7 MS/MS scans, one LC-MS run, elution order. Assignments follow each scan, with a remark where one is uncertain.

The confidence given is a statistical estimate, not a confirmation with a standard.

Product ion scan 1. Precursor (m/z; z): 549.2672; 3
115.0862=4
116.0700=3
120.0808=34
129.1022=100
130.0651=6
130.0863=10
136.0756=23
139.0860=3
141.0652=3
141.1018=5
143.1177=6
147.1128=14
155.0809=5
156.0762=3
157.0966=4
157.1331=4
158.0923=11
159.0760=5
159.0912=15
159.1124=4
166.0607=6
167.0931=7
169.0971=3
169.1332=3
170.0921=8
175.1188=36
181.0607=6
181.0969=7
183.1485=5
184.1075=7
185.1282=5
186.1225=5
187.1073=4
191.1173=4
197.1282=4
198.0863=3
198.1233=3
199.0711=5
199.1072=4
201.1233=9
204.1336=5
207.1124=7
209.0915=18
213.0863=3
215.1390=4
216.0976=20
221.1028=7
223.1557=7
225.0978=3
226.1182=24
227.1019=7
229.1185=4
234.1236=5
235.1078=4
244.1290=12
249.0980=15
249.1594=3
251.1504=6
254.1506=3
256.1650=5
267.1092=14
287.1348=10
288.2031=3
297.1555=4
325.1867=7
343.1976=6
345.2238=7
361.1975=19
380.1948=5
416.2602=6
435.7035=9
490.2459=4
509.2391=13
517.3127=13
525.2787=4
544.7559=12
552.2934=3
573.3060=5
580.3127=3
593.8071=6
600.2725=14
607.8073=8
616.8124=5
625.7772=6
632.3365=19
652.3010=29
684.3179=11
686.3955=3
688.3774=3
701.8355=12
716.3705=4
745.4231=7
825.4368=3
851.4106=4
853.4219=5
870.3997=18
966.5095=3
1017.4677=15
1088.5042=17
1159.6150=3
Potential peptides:
1) DKVSQAFWH[+57.0215]EWR | 0.75
2) another sequence or form | 0.25
Neutral mass: 1644.780 Da
Explained peaks: {"imm F": 120.0808, "y(1)-NH3": 158.0923, "imm W": 159.0912, "y(1)": 175.1188, "b(2)-H2O": 226.1182, "b(2)-NH3": 227.1019, "b(2)": 244.1290, "int. SQA": 287.1348, "b(3)-H2O": 325.1867, "b(3)": 343.1976, "y(2)": 361.1975, "y(5)^2+": 435.7035, "y(6)^2+": 509.2391, "y(7)^2+": 544.7559, "y(8)-NH3^2+": 600.2725, "y(9)^2+": 652.3010, "y(4)": 684.3179, "y(10)^2+": 701.8355, "y(5)": 870.3997, "y(6)": 1017.4677, "y(7)": 1088.5042}

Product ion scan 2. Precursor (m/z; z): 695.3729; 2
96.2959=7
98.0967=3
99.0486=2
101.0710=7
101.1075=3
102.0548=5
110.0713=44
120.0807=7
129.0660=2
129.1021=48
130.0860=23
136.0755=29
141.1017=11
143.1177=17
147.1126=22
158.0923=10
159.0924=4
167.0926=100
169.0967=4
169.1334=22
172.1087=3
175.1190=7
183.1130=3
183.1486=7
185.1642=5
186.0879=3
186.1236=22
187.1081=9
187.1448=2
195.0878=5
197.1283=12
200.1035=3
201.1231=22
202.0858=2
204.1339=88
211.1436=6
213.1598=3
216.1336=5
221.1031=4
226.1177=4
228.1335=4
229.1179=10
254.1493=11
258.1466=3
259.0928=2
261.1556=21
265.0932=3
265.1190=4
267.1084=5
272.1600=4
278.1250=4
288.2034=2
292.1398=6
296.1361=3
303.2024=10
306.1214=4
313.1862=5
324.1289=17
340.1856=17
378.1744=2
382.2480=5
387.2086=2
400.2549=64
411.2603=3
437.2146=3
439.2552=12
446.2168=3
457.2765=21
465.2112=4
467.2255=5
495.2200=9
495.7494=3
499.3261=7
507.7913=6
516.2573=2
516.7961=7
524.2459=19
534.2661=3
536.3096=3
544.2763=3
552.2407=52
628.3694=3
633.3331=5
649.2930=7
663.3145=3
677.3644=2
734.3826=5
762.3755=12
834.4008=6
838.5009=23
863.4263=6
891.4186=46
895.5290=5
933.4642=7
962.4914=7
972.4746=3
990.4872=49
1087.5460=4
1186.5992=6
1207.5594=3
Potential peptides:
1) DLEH[+57.0215]PIEVPVGK | 0.75
2) another sequence or form | 0.25
Neutral mass: 1388.731 Da
Explained peaks: {"imm K": 101.1075, "imm E": 102.0548, "imm H": 110.0713, "y(1)-H2O": 129.1021, "y(1)-NH3": 130.0860, "y(1)": 147.1126, "int. VP-CO": 169.1334, "int. PI-CO": 183.1486, "y(2)-H2O": 186.1236, "y(2)-NH3": 187.1081, "int. VP": 197.1283, "a(2)": 201.1231, "y(2)": 204.1339, "int. PI": 211.1436, "b(2)": 229.1179, "int. PVG": 254.1493, "int. H[+57.0215]P": 292.1398, "int. EH[+57.0215]-CO": 296.1361, "y(3)": 303.2024, "int. EH[+57.0215]-H2O": 306.1214, "int. EH[+57.0215]": 324.1289, "int. PIE": 340.1856, "y(4)": 400.2549, "int. LEH[+57.0215]": 437.2146, "int. PIEV": 439.2552, "b(7)^2+": 446.2168, "b(8)^2+": 495.7494, "y(5)": 499.3261, "y(9)-H2O^2+": 507.7913, "y(9)^2+": 516.7961, "a(4)": 524.2459, "int. LEH[+57.0215]P": 534.2661, "int. PIEVP": 536.3096, "b(9)^2+": 544.2763, "b(4)": 552.2407, "y(6)": 628.3694, "b(5)": 649.2930, "a(6)": 734.3826, "b(6)": 762.3755, "y(8)": 838.5009, "a(7)": 863.4263, "b(7)": 891.4186, "a(8)": 962.4914, "b(8)-H2O": 972.4746, "b(8)": 990.4872, "b(9)": 1087.5460, "b(10)": 1186.5992}

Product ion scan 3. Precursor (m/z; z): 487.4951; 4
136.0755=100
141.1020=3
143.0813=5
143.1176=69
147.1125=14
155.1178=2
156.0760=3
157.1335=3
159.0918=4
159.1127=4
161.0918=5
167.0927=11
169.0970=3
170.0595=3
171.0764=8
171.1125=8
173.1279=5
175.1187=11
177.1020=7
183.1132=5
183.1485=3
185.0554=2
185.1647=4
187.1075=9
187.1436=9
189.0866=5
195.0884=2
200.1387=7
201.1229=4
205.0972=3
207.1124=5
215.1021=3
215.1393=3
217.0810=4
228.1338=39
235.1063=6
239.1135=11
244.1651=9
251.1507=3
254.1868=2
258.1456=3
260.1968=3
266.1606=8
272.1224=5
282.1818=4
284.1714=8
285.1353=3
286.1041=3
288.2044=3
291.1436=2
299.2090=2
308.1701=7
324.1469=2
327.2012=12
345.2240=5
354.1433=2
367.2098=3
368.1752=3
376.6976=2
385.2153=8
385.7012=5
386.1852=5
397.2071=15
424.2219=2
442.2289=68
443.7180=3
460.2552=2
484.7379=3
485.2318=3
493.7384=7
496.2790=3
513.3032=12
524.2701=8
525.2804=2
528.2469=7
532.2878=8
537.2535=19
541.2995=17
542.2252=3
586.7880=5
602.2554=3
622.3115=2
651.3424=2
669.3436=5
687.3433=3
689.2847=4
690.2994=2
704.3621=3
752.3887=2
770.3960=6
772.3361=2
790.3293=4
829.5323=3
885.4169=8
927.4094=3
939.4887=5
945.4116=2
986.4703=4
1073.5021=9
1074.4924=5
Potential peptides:
1) [+57.0215]-LGVDVYAVSTDTHFTHK | 0.90
Modifications: carbamidomethylation on the N-terminus | Mass error: -1.1 ppm | Share of listed intensity explained: 72% | Bond coverage: 16 of 16 | From protein: Alkyl hydroperoxide reductase C (ahpC, P0AE10) | Protein's organism: Escherichia coli | Neutral mass: 1945.951 Da
Explained peaks: {"imm Y": 136.0755, "a(1)": 143.1176, "y(1)": 147.1125, "int. VS-CO": 159.1127, "int. ST-CO": 161.0918, "int. VS-H2O": 169.0970, "int. ST-H2O": 171.0764, "b(1)": 171.1125, "int. VS": 187.1075, "int. ST": 189.0866, "a(2)": 200.1387, "int. YA-CO": 207.1124, "int. VD": 215.1021, "int. TD": 217.0810, "b(2)": 228.1338, "int. YA": 235.1063, "int. TH": 239.1135, "int. AVS": 258.1456, "y(2)-H2O": 266.1606, "int. GVD": 272.1224, "y(2)": 284.1714, "int. HF": 285.1353, "a(3)": 299.2090, "b(3)": 327.2012, "int. DTH": 354.1433, "y(3)-H2O": 367.2098, "y(6)-H2O^2+": 376.6976, "y(3)": 385.2153, "y(6)^2+": 385.7012, "int. THF": 386.1852, "b(4)-H2O": 424.2219, "b(4)": 442.2289, "y(8)-H2O^2+": 484.7379, "y(8)^2+": 493.7384, "a(5)": 513.3032, "y(9)-H2O^2+": 528.2469, "y(4)": 532.2878, "y(9)^2+": 537.2535, "b(5)": 541.2995, "y(10)^2+": 586.7880, "y(11)^2+": 622.3115, "y(5)-H2O": 651.3424, "y(5)": 669.3436, "b(6)": 704.3621, "y(6)-H2O": 752.3887, "y(6)": 770.3960, "y(7)": 885.4169, "y(8)": 986.4703, "y(9)": 1073.5021}

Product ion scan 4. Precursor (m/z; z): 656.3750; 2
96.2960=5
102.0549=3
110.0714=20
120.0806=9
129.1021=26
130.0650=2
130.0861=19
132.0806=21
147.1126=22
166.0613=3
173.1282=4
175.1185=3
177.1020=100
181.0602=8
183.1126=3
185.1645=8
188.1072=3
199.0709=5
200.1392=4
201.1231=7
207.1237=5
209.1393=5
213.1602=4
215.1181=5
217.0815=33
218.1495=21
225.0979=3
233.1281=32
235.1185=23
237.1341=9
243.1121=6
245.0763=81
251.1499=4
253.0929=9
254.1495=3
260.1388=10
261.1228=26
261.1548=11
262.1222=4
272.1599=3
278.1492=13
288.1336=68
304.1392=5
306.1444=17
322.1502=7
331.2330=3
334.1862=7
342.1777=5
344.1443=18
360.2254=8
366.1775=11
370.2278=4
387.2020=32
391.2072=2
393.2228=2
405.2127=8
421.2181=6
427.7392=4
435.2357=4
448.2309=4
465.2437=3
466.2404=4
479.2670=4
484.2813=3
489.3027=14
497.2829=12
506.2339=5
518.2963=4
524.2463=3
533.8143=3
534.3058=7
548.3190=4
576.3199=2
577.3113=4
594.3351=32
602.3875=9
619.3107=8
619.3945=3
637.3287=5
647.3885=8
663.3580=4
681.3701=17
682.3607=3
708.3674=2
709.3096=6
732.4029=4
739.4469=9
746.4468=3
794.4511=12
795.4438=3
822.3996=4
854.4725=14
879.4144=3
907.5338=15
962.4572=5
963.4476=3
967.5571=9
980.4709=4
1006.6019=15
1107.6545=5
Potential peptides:
1) [+57.0215]-FTVLISPHVNK | 0.85
2) another sequence or form | 0.15
Modifications: carbamidomethylation on the N-terminus | Mass error: +0.6 ppm | Share of listed intensity explained: 53% | Bond coverage: 10 of 10 | From protein: Small ribosomal subunit protein uS10 (rpsJ, P0A7R7) | Protein's organism: Escherichia coli | Neutral mass: 1310.735 Da
Explained peaks: {"imm H": 110.0714, "imm F": 120.0806, "y(1)-H2O": 129.1021, "y(1)-NH3": 130.0861, "y(1)": 147.1126, "int. TV-CO": 173.1282, "a(1)": 177.1020, "int. TV-H2O": 183.1126, "int. VL-CO": 185.1645, "int. TV": 201.1231, "int. PH-CO": 207.1237, "int. HV-CO": 209.1393, "int. VL": 213.1602, "int. PH": 235.1185, "int. HV": 237.1341, "y(2)": 261.1548, "a(2)": 278.1492, "b(2)-H2O": 288.1336, "int. SPH-H2O": 304.1392, "b(2)": 306.1444, "int. SPH": 322.1502, "int. PHV": 334.1862, "y(3)": 360.2254, "b(3)-H2O": 387.2020, "b(3)": 405.2127, "int. SPHV": 421.2181, "int. ISPH": 435.2357, "int. PHVN": 448.2309, "y(4)": 497.2829, "b(4)": 518.2963, "y(5)-NH3": 577.3113, "y(5)": 594.3351, "y(6)-H2O": 663.3580, "y(6)": 681.3701, "y(7)": 794.4511, "y(8)": 907.5338, "y(9)": 1006.6019, "y(10)": 1107.6545}

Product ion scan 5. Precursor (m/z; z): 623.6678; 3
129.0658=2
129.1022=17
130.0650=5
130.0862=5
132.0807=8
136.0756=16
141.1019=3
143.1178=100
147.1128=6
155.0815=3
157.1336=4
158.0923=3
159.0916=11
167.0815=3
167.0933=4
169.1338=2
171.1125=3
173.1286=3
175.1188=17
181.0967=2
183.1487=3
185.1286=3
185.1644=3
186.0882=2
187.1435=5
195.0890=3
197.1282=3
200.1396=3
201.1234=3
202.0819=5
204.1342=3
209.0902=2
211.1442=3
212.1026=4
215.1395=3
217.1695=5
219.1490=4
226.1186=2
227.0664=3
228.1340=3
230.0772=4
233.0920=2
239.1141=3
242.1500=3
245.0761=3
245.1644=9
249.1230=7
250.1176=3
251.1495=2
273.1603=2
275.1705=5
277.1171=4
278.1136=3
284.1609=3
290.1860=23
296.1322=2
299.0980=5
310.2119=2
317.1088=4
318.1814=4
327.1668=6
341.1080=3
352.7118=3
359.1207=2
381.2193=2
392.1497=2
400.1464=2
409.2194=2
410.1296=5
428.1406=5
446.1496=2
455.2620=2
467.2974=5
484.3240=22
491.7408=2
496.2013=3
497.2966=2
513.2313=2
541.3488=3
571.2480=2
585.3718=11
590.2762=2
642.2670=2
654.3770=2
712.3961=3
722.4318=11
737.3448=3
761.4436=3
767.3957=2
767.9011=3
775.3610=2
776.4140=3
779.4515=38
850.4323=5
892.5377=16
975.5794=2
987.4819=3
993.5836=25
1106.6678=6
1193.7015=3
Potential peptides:
1) [+57.0215]-IFEDNSLTIGHTPLVR | 0.85
2) another sequence or form | 0.15
Modifications: carbamidomethylation on the N-terminus | Mass error: +1.3 ppm | Share of listed intensity explained: 64% | Bond coverage: 12 of 15 | From protein: Cysteine synthase A (cysK, P0ABK6) | Protein's organism: Escherichia coli | Neutral mass: 1867.982 Da
Explained peaks: {"a(1)": 143.1178, "y(1)-NH3": 158.0923, "int. GH-CO": 167.0933, "b(1)": 171.1125, "int. SL-CO": 173.1286, "y(1)": 175.1188, "int. PL-CO": 183.1487, "int. LT-CO": 187.1435, "int. GH": 195.0890, "int. LT-H2O": 197.1282, "int. SL": 201.1234, "int. NS": 202.0819, "int. PL": 211.1442, "int. LT": 215.1395, "int. ED-H2O": 227.0664, "int. DN": 230.0772, "int. HT": 239.1141, "int. ED": 245.0761, "int. FE-CO": 249.1230, "int. FE": 277.1171, "a(2)": 290.1860, "int. DNS-H2O": 299.0980, "int. PLV": 310.2119, "int. DNS": 317.1088, "b(2)": 318.1814, "int. EDN-H2O": 341.1080, "y(6)-H2O^2+": 352.7118, "int. EDN": 359.1207, "int. TIGH": 409.2194, "int. EDNS": 446.1496, "y(4)-NH3": 467.2974, "y(4)": 484.3240, "y(9)^2+": 497.2966, "y(5)": 585.3718, "y(12)^2+": 654.3770, "y(6)": 722.4318, "y(7)-H2O": 761.4436, "y(14)-NH3^2+": 767.9011, "y(14)^2+": 776.4140, "y(7)": 779.4515, "y(8)": 892.5377, "y(9)-H2O": 975.5794, "y(9)": 993.5836, "y(10)": 1106.6678, "y(11)": 1193.7015}

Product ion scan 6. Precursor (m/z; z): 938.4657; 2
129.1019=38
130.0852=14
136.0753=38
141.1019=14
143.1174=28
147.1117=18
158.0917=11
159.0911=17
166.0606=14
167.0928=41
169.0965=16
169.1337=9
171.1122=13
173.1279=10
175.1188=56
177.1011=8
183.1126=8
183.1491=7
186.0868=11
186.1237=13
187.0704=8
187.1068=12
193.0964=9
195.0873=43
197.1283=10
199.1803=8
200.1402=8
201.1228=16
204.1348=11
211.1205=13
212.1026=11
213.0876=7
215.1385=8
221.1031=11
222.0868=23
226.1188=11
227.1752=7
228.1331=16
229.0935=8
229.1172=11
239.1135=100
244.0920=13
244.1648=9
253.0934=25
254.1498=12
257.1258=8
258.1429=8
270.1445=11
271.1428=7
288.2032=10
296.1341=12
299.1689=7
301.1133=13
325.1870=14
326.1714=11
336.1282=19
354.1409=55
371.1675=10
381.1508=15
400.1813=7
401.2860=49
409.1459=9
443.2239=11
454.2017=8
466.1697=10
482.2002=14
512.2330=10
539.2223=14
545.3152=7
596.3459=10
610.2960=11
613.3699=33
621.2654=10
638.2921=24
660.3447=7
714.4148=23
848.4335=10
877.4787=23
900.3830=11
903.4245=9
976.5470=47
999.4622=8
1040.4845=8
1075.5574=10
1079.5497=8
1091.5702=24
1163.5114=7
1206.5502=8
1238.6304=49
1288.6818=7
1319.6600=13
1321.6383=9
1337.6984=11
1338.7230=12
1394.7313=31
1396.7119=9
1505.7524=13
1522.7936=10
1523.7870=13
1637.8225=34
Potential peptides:
1) THN[+0.9840]QGVFDVYTPDILR | 0.99
Modifications: deamidation on N3 | Mass error: +0.3 ppm | Share of listed intensity explained: 57% | Bond coverage: 13 of 15 | From protein: Formate acetyltransferase 1 (pflB, P09373) | Protein's organism: Escherichia coli | Neutral mass: 1874.917 Da
Explained peaks: {"imm Y": 136.0753, "y(1)-NH3": 158.0917, "y(1)": 175.1188, "int. QG": 186.0868, "int. IL-CO": 199.1803, "int. DI-CO": 201.1228, "a(2)": 211.1205, "int. PD": 213.0876, "b(2)-H2O": 221.1031, "int. IL": 227.1752, "int. DI": 229.1172, "b(2)": 239.1135, "int. N[+0.9840]Q": 244.0920, "int. HN[+0.9840]": 253.0934, "y(2)": 288.2032, "int. N[+0.9840]QG": 301.1133, "int. PDI": 326.1714, "b(3)-H2O": 336.1282, "b(3)": 354.1409, "int. HN[+0.9840]Q": 381.1508, "int. N[+0.9840]QGV": 400.1813, "y(3)": 401.2860, "a(4)": 454.2017, "b(4)": 482.2002, "b(5)": 539.2223, "y(5)-NH3": 596.3459, "a(6)": 610.2960, "y(5)": 613.3699, "b(6)-NH3": 621.2654, "b(6)": 638.2921, "y(11)-H2O^2+": 660.3447, "y(6)": 714.4148, "y(7)": 877.4787, "b(8)": 900.3830, "y(8)": 976.5470, "b(9)": 999.4622, "y(9)": 1091.5702, "y(10)": 1238.6304, "y(11)": 1337.6984, "y(12)": 1394.7313, "y(13)-NH3": 1505.7524, "y(13)": 1522.7936, "y(13) M+1": 1523.7870, "y(14)": 1637.8225}

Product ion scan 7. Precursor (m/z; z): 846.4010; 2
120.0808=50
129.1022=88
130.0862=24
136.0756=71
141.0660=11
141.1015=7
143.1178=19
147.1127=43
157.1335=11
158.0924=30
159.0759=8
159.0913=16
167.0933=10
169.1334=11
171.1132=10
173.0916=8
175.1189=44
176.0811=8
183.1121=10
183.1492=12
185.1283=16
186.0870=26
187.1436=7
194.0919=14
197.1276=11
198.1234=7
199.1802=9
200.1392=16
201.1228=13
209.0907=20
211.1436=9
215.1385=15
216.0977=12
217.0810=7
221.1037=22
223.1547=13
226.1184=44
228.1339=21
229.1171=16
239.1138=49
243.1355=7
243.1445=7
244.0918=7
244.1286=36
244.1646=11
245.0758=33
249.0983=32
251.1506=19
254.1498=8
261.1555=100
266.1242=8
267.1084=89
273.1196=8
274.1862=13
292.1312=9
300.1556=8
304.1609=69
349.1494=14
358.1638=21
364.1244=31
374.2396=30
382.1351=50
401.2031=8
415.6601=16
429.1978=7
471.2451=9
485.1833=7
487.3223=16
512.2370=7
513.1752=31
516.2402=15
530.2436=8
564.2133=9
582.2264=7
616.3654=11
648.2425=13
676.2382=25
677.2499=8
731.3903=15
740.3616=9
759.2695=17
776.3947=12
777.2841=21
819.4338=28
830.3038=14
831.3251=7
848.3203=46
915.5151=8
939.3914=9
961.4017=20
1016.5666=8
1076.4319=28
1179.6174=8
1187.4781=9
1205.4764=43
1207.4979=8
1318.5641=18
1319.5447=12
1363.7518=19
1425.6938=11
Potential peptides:
1) HEDMYTAIN[+0.9840]ELINK | 0.99
Modifications: deamidation on N9 | Mass error: +0.1 ppm | Share of listed intensity explained: 61% | Bond coverage: 12 of 13 | From protein: Ribosome-associated factor Y (yfiA, P0AD51) | Protein's organism: Escherichia coli | Neutral mass: 1690.787 Da
Explained peaks: {"y(1)-H2O": 129.1022, "y(1)-NH3": 130.0862, "imm Y": 136.0756, "y(1)": 147.1127, "int. AI-CO": 157.1335, "int. TA": 173.0916, "int. AI": 185.1283, "int. IN-CO": 200.1392, "int. IN[+0.9840]-CO": 201.1228, "int. EL-CO": 215.1385, "int. ED-CO": 217.0810, "int. IN": 228.1339, "int. IN[+0.9840]": 229.1171, "a(2)": 239.1138, "int. EL": 243.1355, "y(2)-H2O": 243.1445, "y(2)-NH3": 244.1286, "int. ED": 245.0758, "b(2)-H2O": 249.0983, "y(2)": 261.1555, "b(2)": 267.1084, "int. AIN[+0.9840]": 300.1556, "b(3)-H2O": 364.1244, "y(3)": 374.2396, "b(3)": 382.1351, "int. TAIN[+0.9840]": 401.2031, "b(7)-H2O^2+": 415.6601, "int. AIN[+0.9840]E": 429.1978, "int. IN[+0.9840]EL": 471.2451, "a(4)": 485.1833, "y(4)": 487.3223, "b(4)": 513.1752, "y(5)": 616.3654, "a(5)": 648.2425, "b(5)": 676.2382, "y(6)": 731.3903, "b(6)-H2O": 759.2695, "b(6)": 777.2841, "b(7)-H2O": 830.3038, "b(7)": 848.3203, "y(8)": 915.5151, "b(8)": 961.4017, "y(9)": 1016.5666, "b(9)": 1076.4319, "y(10)": 1179.6174, "b(10)-H2O": 1187.4781, "b(10)": 1205.4764, "b(11)": 1318.5641, "y(12)": 1425.6938}

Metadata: Organism of origin: Escherichia coli. Peptides were produced with trypsin as the protease. Mass spectrometer Q Exactive, fragmentation HCD.